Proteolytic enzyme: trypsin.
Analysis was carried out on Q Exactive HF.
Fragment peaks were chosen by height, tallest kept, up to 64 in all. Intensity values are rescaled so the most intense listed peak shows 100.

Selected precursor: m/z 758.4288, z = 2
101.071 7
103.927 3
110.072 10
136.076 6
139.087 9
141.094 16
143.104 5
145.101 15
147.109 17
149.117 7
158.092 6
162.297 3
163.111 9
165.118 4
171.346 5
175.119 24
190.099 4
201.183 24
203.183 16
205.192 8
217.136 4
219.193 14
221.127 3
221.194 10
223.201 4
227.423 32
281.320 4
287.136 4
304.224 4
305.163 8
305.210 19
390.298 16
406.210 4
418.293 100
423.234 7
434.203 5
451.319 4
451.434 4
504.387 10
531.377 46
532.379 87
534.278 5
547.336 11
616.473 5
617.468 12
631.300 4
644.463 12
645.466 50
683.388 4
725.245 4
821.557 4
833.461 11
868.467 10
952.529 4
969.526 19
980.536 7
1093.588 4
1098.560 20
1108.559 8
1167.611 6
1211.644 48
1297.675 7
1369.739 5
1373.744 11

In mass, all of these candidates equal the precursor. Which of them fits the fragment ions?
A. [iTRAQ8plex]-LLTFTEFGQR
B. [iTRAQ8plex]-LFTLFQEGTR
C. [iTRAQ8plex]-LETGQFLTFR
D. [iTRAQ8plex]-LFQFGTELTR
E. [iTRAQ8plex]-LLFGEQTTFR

C fits best. The matched b and y ions number 4 for A, 3 for B, 10 for C, 3 for D and 5 for E.

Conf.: confident
Labelled peaks:
- imm. Q, 101.071
- y1-NH3, 158.092
- y1, 175.119
- int(TGQ), 287.136
- y2-NH3, 305.163
- tag ion, 305.210
- a1, 390.298
- y3-NH3, 406.210
- b1, 418.293
- y3, 423.234
- int(TGQF), 434.203
- b2, 547.336
- y5, 683.388
- b5, 833.461
- y7, 868.467
- y8, 969.526
- b6, 980.536
- y9, 1098.560